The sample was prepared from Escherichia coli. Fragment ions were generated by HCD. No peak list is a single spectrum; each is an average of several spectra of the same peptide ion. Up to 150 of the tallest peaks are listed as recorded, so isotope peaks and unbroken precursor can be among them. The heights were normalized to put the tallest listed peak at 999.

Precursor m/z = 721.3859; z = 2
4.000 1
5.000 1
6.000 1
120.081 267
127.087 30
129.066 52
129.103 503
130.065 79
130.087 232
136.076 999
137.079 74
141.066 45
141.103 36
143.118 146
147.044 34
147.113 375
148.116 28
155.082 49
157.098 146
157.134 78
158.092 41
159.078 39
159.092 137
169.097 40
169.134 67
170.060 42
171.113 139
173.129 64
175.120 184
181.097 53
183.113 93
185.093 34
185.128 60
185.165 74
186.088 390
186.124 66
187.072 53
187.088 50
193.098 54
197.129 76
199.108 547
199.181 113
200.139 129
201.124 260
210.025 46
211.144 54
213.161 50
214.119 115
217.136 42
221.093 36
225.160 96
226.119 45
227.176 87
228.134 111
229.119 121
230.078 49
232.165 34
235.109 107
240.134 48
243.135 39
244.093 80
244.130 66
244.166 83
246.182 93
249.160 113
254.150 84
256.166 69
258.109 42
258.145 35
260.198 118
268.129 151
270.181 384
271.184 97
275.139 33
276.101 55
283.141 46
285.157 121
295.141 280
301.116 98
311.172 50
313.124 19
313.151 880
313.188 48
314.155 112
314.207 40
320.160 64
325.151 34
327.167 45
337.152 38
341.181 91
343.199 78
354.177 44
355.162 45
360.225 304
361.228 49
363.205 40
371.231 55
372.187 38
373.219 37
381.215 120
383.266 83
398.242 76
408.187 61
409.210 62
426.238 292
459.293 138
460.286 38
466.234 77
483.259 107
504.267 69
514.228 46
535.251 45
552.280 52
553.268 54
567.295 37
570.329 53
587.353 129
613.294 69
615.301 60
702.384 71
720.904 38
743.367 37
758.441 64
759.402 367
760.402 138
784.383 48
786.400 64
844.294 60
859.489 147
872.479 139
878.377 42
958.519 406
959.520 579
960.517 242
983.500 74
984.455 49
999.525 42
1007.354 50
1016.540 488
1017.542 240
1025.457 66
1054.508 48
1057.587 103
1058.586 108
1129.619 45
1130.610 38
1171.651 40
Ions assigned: b3 (313.151), y9 (959.520), b2 (199.108), y1-H2O (129.103), y10 (1016.540), int AN (186.088), y1 (147.113), y7 (759.402), y3 (360.225), b4 (426.238), b3-H2O (295.141), int SL (201.124), y9 M+1 (960.517), y10 M+1 (1017.542), y1-NH3 (130.087), y8 (872.479), a2 (171.113), y4 (459.293), y7 M+1 (760.402), int NL-CO (200.139), y5 (587.353), a3 (285.157), int VN (214.119), b3 M+1 (314.155), int NL (228.134), b5 (483.259), int GDQ (301.116), int SL-H2O (183.113), y2 (246.182), int DQ (244.093), y3-NH3 (343.199), b5-NH3 (466.234), a4 (398.242), y6 (702.384), int VN-CO (186.124), int SL-CO (173.129), b4-NH3 (409.210), int LGSL (371.231), b6-NH3 (553.268), b2-H2O (181.097), y5-NH3 (570.329), b6-H2O (552.280), int AN M+1 (187.088), y3 M+1 (361.228), int VNV (313.188), int LGS-H2O (240.134), y11 (1129.619), int AN-CO (158.092), y11 M+1 (1130.610), int NLGS (372.187), int LGS (258.145), y1 M+1 (148.116)
Proposed peptide: [+27.9949]-VANLGSLGDQVNVK
Match confidence: 99%
Modified residues: formylation on the N-terminus
Protein match: Large ribosomal subunit protein bL9 (rplI, P0A7R1)
Residues: 9-22